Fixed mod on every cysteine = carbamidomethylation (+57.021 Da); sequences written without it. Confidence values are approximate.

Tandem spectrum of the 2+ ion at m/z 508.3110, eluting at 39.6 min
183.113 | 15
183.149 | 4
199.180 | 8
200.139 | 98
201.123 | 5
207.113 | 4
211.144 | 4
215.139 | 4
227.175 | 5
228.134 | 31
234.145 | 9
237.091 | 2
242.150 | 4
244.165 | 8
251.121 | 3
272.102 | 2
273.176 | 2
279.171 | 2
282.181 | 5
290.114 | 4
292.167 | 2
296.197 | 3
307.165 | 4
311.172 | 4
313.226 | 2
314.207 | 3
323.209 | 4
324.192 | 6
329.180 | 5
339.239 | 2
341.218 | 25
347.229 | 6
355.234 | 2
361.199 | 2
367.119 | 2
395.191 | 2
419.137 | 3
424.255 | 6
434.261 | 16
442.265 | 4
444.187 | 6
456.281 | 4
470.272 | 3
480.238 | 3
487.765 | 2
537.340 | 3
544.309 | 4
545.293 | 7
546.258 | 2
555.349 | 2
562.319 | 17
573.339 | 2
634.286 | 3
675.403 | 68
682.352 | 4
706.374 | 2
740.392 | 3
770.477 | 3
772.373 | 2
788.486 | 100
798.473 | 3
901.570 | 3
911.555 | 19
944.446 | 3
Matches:
1. NLLLQSLSK: very high, 99%
PTMs: none | Formula: C45H82N12O14 | Calculated mass: 1014.6073 Da | Precursor error: +0.1 ppm | Share of listed intensity explained: 76% | Bond coverage: 7 of 8 | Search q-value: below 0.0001 | Protein match: Calcium channel YVC1-like C-terminal transmembrane domain-containing protein (CTHT_0036450, G0S7D3) | Organism: Chaetomium thermophilum | Observed mass: 1014.607 Da | Residues whose order the peaks leave open: S8-K9
Assignments: 234.15: y2 +SK, 347.23: y3 +L, 434.26: y4 +S, 562.32: y5 +Q, 675.40: y6 +L, 788.49: y7 +L, 901.57: y8 +L, 228.13: b2 +NL, 341.22: b3 +L, 544.31: y5-H2O, 545.29: y5-NH3, 770.48: y7-H2O, 323.21: b3-H2O, 324.19: b3-NH3, 200.14: a2, 313.23: a3, 183.11: internal SL-H2O, 199.18: internal LL-CO, 201.12: internal SL, 227.18: internal LL, 242.15: internal LQ, 311.17: internal LQS-H2O, 329.18: internal LQS, 355.23: internal LLQ, 442.27: internal LLQS

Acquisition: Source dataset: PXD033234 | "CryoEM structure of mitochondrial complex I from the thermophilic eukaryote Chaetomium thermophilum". Species of origin: Thermochaetoides thermophila. Enzyme used for proteolysis: trypsin. Instrument used: Orbitrap Fusion Lumos. Fragmentation used: HCD.